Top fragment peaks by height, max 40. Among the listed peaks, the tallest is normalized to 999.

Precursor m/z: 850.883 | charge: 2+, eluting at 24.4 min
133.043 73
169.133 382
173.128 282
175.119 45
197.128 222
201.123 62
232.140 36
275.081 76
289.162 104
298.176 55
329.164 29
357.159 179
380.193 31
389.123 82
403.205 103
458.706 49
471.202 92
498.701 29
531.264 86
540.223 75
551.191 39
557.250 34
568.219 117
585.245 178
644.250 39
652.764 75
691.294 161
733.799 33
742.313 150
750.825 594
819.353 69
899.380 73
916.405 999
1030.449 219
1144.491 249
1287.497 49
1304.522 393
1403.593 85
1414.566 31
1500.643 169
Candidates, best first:
* SIPVC(+57.02)NNPQC(+57.02)QNGGR 0.99
Mods: carbamidomethylation on C5 and carbamidomethylation on C10 | Monoisotopic mass: 1699.7519 Da | Explained intensity: 93% | Cleavages seen: 13 of 14 | From protein: EGF-like domain-containing protein (LOC127374539, A0A8C4H5Z3) | Residues: 456-470 | Species: Dicentrarchus labrax | Observed mass: 1699.751 Da
Labelled peaks: C(cam) immonium 133.043; PV-CO internal 169.133; a2 173.128; y1 175.119; PV internal 197.128; b2 201.123; y2 232.140; C(+57.02)N internal 275.081; y3 289.162; b3 298.176; PVC(+57.02) internal 357.159; C(+57.02)NN internal 389.123; y4 403.205; y8^2+ 458.706; PVC(+57.02)N internal 471.202; y5 531.264; PVC(+57.02)NN internal 585.245; y11-NH3^2+ 644.250; y11^2+ 652.764; y6 691.294; y13-NH3^2+ 742.313; y13^2+ 750.825; y7 819.353; y8-NH3 899.380; y8 916.405; y9 1030.449; y10 1144.491; y11-NH3 1287.497; y11 1304.522; y12 1403.593; y13 1500.643

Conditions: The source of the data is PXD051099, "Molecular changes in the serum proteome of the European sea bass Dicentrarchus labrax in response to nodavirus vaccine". The sample analysed here came from Dicentrarchus labrax. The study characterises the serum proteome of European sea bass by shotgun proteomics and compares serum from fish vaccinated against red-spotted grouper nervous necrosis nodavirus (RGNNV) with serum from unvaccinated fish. Sample details: material: blood serum. Peptides were produced with trypsin as the protease. For these measurements the instrument was Orbitrap Exploris 480.